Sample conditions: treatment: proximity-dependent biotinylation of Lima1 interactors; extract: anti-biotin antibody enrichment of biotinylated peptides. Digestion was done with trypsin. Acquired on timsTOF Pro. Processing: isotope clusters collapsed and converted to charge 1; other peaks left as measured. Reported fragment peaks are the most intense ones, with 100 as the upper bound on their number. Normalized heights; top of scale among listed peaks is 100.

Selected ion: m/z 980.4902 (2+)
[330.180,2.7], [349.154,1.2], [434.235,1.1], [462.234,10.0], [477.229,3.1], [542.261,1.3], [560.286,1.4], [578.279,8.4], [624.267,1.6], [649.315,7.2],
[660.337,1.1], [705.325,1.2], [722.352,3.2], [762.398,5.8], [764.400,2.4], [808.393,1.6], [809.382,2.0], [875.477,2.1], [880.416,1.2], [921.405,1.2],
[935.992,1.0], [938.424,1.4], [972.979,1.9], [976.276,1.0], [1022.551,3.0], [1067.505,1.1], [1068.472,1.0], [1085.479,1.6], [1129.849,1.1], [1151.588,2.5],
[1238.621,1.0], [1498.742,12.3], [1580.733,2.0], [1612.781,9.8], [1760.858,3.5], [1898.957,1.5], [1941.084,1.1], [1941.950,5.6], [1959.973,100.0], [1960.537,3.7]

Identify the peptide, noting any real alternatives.
LSFNPYSEFILATGSADK (prob. 99%)

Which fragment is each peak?
330.180 b3-H2O | 462.234 b4 | 477.229 y5 | 542.261 b5-NH3 | 578.279 y6 | 624.267 internal-PYSEF | 649.315 y7 | 705.325 b6-NH3 | 722.352 b6 | 762.398 y8 | 809.382 b7 | 875.477 y9 | 921.405 b8-NH3 | 938.424 b8 | 1022.551 y10 | 1068.472 b9-NH3 | 1085.479 b9 | 1151.588 y11 | 1238.621 y12 | 1498.742 y14 | 1612.781 y15 | 1959.973 precursor

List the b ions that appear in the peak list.
b4, b6, b7, b8 and b9.

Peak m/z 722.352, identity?
m/z 722.352, ion b6, the first 6 residues (LSFNPY), charge 1+.

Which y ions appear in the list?
y5, y6, y7, y8, y9, y10, y11, y12, y14 and y15.